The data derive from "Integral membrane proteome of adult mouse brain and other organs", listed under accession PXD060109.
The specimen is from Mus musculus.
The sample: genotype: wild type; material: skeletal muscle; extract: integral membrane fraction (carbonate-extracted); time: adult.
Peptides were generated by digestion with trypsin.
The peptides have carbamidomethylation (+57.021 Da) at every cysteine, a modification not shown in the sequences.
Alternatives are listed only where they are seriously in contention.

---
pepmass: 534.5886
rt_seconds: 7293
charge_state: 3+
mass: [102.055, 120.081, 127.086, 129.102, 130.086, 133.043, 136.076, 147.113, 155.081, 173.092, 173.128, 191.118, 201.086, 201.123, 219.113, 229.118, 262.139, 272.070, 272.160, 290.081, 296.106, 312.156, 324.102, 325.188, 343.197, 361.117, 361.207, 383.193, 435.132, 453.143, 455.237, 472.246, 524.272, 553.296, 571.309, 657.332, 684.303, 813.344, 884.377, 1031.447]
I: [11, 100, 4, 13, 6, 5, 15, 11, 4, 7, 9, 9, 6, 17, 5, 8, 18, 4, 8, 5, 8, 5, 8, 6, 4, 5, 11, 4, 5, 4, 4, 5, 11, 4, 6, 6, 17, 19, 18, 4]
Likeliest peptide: VESLAAFAECYVDK
How sure: 0.99
Modifications: only the fixed ones
Chemical formula: C71H108N16O24S
Theoretical neutral mass: 1600.7443 Da
Mass error: -0.2 ppm
Matched intensity: 89%
Bond coverage: 9 of 13
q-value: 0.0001
Annotated peaks:
102.055	imm E
120.081	imm F
129.102	y1-H2O
130.086	y1-NH3
133.043	imm C(cam)
136.076	imm Y
147.113	y1
173.092	AE-CO internal
191.118	AF-CO internal
201.086	AE internal
201.123	a2
219.113	AF internal
229.118	b2
262.139	y2
272.070	EC-H2O internal
272.160	SLA internal
290.081	EC internal
296.106	CY-CO internal
324.102	CY internal
343.197	y3-H2O
361.117	AEC internal
361.207	y3
435.132	ECY-H2O internal
453.143	ECY internal
524.272	y4
553.296	b6-H2O
571.309	b6
684.303	y5
813.344	y6
884.377	y7
1031.447	y8